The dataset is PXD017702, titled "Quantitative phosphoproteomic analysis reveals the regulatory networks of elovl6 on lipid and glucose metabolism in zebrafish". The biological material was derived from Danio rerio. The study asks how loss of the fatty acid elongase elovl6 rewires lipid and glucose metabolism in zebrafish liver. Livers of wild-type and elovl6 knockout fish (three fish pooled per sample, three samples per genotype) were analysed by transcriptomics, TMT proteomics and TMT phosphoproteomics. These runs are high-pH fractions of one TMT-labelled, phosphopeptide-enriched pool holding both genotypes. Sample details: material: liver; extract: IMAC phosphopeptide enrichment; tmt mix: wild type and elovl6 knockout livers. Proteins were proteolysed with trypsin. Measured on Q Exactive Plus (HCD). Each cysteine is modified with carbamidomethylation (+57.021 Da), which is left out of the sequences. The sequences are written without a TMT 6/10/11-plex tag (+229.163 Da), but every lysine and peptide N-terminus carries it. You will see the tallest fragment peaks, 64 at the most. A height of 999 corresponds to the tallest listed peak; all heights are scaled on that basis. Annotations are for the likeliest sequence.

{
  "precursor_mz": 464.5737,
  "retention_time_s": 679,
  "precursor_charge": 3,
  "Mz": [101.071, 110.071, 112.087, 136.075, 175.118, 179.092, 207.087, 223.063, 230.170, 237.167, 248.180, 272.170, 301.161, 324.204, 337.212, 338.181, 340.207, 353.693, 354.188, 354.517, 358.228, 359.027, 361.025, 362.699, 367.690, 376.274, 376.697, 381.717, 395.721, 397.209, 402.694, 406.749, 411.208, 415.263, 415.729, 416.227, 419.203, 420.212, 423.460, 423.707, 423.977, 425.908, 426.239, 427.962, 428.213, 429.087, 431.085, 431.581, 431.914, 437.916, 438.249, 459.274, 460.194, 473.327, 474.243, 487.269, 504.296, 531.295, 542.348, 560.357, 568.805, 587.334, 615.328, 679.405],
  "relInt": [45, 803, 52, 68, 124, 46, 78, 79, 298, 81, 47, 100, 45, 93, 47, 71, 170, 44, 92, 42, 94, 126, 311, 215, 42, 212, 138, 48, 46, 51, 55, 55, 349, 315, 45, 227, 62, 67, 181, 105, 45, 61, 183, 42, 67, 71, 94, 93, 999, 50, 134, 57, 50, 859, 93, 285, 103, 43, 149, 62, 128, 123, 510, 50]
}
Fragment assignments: {"y1 +K": 376.274, "y2 +P": 473.327, "y2 2+": 237.167, "b1 +Q": 358.228, "b2 +E": 487.269, "b3 +Q": 615.328, "b4 2+ +H": 376.697, "b5 2+ +S(ph)": 460.194, "y3-H3PO4": 542.348, "y4-H3PO4": 679.405, "y4-H3PO4 2+": 340.207, "b4-H2O 2+": 367.690, "b5-H3PO4 2+": 411.208, "a2": 459.274, "a3": 587.334, "parent-H3PO4 3+": 431.914, "Q immonium": 101.071, "H immonium": 110.071, "intact tag": 230.170}
Candidate peptides:
1. QEQHS(ph)PK (confident, 99%)
Theoretical neutral mass: 1390.7012 Da
Mass error: -1.4 ppm
Bond coverage: 6 of 6
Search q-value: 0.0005
Order not shown by the fragments: none